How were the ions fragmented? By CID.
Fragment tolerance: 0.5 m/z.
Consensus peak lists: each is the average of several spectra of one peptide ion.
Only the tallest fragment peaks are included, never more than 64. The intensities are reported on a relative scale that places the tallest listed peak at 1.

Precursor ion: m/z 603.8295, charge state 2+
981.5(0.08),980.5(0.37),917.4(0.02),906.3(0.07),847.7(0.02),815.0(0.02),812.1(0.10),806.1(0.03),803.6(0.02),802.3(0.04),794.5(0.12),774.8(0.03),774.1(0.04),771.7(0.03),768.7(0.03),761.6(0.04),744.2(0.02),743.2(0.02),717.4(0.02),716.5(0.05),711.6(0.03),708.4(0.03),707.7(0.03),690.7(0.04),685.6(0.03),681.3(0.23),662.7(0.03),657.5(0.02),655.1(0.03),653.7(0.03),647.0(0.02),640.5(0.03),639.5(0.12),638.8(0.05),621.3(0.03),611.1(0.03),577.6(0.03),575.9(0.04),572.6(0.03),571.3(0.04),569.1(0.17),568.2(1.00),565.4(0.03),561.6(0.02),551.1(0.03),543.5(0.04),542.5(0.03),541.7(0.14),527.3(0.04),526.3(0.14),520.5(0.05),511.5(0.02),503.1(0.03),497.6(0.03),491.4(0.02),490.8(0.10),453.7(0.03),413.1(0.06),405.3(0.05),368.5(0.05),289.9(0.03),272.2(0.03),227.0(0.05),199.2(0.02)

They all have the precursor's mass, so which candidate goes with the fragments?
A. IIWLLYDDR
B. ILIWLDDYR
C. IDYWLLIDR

A, which is IIWLLYDDR.

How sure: high, 99%
Ions assigned: 568.2 (y(4)), 980.5 (y(7)), 681.3 (y(5)), 569.1 (y(4) iso1), 526.3 (b(4)), 794.5 (y(6)), 639.5 (b(5)), 490.8 (y(7)++), 981.5 (y(7) iso1), 413.1 (b(3)), 405.3 (y(3)), 227.0 (b(2)), 527.3 (b(4) iso1), 272.2 (y(2)-H2O), 621.3 (b(5)-H2O), 640.5 (b(5) iso1), 199.2 (a(2)), 917.4 (b(7))